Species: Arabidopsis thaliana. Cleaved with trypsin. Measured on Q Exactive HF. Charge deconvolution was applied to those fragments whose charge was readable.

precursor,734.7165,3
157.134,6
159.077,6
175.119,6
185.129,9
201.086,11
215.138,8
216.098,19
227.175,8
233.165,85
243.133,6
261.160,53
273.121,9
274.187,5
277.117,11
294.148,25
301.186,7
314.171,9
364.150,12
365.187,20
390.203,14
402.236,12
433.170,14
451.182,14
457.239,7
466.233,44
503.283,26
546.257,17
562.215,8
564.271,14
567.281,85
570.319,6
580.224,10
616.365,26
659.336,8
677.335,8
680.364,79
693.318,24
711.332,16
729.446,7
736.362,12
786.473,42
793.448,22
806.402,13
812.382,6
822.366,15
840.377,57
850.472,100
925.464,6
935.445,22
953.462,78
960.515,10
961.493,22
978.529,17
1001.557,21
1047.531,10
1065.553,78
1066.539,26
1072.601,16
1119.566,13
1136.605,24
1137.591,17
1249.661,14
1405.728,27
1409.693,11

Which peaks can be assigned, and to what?
157.13 [LA-CO internal] | 159.08 [AS internal] | 185.13 [LA internal] | 201.09 [AE internal] | 215.14 [LT internal] | 216.10 [SQ internal] | 227.18 [IL internal] | 233.17 [a2] | 243.13 [EI internal] | 261.16 [b2] | 273.12 [SQG internal] | 277.12 [FE internal] | 294.15 [y2] | 301.19 [y3-CH4SO] | 314.17 [AEI internal] | 364.15 [FES internal] | 365.19 [y3] | 390.20 [b3] | 402.24 [y4-CH4SO] | 451.18 [ESYA internal] | 466.23 [y4] | 503.28 [y5-CH4SO] | 567.28 [y5] | 616.37 [y6-CH4SO] | 680.36 [y6] | 693.32 [b6-H2O] | 711.33 [b6] | 729.45 [y7-CH4SO] | 786.47 [y8-CH4SO] | 793.45 [y7] | 812.38 [a7] | 822.37 [b7-H2O] | 840.38 [b7] | 850.47 [y8] | 925.46 [a8] | 935.45 [b8-H2O] | 953.46 [b8] | 960.52 [y9-H2O] | 961.49 [y9-NH3] | 978.53 [y9] | 1001.56 [y10-CH4SO] | 1065.55 [y10] | 1066.54 [b9] | 1072.60 [y11-CH4SO] | 1119.57 [b10-H2O] | 1136.61 [y11] | 1137.59 [b10] | 1409.69 [b13]

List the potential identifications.
1. LFESYAEILASQGLLTTAM[+15.9949]K 99%